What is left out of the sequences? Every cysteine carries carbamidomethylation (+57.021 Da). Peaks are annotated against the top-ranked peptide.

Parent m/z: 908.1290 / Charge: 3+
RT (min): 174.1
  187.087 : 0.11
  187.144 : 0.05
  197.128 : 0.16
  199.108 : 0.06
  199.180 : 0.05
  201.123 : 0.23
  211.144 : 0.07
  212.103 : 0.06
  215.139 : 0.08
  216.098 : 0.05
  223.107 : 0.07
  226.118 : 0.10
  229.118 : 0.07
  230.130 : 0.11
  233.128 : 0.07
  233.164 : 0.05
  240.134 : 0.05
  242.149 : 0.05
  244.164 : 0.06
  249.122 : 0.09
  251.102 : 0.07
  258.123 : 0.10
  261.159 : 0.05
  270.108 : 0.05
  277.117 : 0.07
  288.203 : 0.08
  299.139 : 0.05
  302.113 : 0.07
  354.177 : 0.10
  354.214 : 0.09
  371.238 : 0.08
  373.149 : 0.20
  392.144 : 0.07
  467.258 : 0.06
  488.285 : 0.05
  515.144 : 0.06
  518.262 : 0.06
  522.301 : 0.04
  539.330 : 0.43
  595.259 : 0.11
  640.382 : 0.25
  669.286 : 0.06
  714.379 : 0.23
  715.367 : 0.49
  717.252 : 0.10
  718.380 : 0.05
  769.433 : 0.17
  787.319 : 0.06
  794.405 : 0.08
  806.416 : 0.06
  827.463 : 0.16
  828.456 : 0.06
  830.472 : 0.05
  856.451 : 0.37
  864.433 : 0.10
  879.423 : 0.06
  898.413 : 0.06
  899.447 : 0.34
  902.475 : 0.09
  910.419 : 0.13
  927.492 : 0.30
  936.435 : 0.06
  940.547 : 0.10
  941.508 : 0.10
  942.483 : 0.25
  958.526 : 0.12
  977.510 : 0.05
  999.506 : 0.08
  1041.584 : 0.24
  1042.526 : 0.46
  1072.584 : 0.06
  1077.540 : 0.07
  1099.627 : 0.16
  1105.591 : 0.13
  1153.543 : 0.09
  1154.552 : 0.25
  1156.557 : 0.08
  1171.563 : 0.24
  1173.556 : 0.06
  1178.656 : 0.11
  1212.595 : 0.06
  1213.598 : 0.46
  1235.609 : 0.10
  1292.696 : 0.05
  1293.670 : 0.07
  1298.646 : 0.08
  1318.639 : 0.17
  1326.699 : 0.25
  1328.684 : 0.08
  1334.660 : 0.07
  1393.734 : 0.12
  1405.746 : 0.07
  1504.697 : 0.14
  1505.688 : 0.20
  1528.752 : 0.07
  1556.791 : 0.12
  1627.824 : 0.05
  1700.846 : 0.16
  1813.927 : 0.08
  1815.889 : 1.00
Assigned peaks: y3 +PVR at 371.238, y5 +PA at 539.330, y6 +T at 640.382, y7 +E at 769.433, y8 +S at 856.451, y9 +A at 927.492, y10 +D at 1042.526, y11 +E at 1171.563, y12 +F at 1318.639, y14 +GE at 1504.697, b8 at 830.472, b9 +Q at 958.526, b10 +F at 1105.591, y3-NH3 at 354.214, y5-NH3 at 522.301, y11-H2O at 1153.543, y11-NH3 at 1154.552, b9-NH3 at 941.508, internal FED at 392.144, internal PYTGV at 518.262, y14 isotope at 1505.688
Possible peptides:
- KLPYTGVAQFLGEFEDASETPAPVR (0.99)
Modified residues: none
Elemental formula: C124H188N30O39
Monoisotopic mass: 2721.3650 Da
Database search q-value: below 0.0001
Precursor neutral mass: 2721.365 Da
Residues the ladder does not order: K1-A8, G12-E13, P21-A22, P23-R25
Looks chimeric with: AWDISYNTFAYTNHTILPEALER (3+, m/z 909.11): b2 at 258.123, b3 at 373.149, y4 at 488.285, y6 at 714.379, y7 at 827.463, y8 at 940.547, y10 at 1178.656, y11 at 1292.696

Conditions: The biological material was derived from Schistosoma mansoni. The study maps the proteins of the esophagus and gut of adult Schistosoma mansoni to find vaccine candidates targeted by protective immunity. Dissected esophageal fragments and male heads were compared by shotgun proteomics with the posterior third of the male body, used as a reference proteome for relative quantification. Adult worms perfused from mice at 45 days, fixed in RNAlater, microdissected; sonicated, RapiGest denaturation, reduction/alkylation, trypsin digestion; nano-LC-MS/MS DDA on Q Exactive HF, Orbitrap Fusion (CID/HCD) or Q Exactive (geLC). Conditions of this sample: material: male posterior third (back end); time: adult, 45 days after mouse infection; sex: male. The protein sample was treated with trypsin for digestion.